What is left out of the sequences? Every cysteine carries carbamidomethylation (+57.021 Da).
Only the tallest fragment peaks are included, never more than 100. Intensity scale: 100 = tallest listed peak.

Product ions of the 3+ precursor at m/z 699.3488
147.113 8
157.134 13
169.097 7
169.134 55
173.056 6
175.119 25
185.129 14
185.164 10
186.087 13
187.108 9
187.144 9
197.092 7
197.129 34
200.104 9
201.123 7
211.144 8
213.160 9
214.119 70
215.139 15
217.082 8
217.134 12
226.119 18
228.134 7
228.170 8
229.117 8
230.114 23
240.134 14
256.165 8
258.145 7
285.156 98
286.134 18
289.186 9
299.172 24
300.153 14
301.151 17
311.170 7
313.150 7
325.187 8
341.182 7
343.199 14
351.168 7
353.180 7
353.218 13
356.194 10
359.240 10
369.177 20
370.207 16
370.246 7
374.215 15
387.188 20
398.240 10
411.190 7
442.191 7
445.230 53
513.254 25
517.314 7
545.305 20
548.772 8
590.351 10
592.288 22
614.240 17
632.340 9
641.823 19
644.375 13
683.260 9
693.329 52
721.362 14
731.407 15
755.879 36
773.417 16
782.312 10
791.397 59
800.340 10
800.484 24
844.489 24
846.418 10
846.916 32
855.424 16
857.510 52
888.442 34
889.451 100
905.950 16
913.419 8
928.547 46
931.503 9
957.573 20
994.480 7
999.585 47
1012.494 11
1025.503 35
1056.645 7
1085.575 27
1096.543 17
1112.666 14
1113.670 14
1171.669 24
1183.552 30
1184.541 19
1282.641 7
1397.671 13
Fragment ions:
| m/z | ion |
|---|---|
| 175.12 | y1 +R |
| 359.24 | y3 +LA |
| 545.31 | y5 +GE |
| 644.38 | y6 +V |
| 773.42 | y7 +E |
| 888.44 | y8 +D |
| 1025.50 | y9 +H |
| 513.25 | y9(2+) |
| 1096.54 | y10 +A |
| 548.77 | y10(2+) |
| 592.29 | y11(2+) +S |
| 1282.64 | y12 +V |
| 641.82 | y12(2+) |
| 1397.67 | y13 +D |
| 755.88 | y14(2+) +I |
| 791.40 | y15(2+) +A |
| 855.42 | y16(2+) +Q |
| 905.95 | y17(2+) +T |
| 173.06 | b2 +GD |
| 387.19 | b4 +LT |
| 846.42 | y16-18(2+) |
| 846.92 | y16-17(2+) |
| 369.18 | b4-18 |
| 258.15 | a3 |
| 300.15 | internal-AID |
| 301.15 | internal-TQA |
| 325.19 | internal-LTQ-18 |
| 343.20 | internal-LTQ |
Call: GDLTQAIDVSAHDEVGELAR (firm, 99%)
Chemical formula: C87H142N26O34
Matched intensity: 28%
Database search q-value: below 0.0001
From protein: Methyl-accepting chemotaxis protein (MXAN_0174, Q1DFW6)
Residues: 220-239
Neutral mass: 2095.025 Da
Probably mixed in: VNALAAGPLSTIAAK, 2+, precursor 698.91. Ions: y1 147.11, b2 214.12, b3 285.16, y3 289.19, b4 398.24, y6 590.35, y8 800.48, y9 857.51, y10 928.55, y11 999.59, y12 1112.67

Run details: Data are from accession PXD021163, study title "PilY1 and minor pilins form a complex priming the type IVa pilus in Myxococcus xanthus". The sample analysed here came from Myxococcus xanthus DK 1622. The sample: strain: DK1622 derivative. Protein digestion was performed with trypsin. Acquisition was done on Q Exactive.